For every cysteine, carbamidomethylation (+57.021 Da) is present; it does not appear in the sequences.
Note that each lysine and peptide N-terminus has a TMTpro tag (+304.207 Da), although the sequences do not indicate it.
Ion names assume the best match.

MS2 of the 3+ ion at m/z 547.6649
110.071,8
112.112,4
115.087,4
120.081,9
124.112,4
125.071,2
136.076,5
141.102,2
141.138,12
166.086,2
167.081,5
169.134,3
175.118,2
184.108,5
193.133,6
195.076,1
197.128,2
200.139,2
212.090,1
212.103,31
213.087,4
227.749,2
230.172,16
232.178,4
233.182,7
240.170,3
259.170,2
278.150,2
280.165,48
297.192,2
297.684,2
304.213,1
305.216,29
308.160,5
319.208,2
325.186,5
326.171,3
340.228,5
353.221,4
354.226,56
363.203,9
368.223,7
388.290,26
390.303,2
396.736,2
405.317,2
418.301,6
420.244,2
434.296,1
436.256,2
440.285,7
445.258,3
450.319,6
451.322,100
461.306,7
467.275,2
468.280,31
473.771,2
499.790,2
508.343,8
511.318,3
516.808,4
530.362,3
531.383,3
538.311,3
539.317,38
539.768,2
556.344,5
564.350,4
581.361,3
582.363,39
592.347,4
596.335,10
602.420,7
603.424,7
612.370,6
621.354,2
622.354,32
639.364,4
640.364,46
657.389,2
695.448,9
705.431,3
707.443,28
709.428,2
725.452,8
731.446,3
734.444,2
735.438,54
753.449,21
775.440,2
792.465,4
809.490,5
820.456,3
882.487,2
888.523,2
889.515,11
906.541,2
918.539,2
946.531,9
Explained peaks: no assignments
Rank 1: unassigned

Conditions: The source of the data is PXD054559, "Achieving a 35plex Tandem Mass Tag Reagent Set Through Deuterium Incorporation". The biological source of the sample is Homo sapiens. Sample details: material: cells. Digested with trypsin. Fragmented by HCD.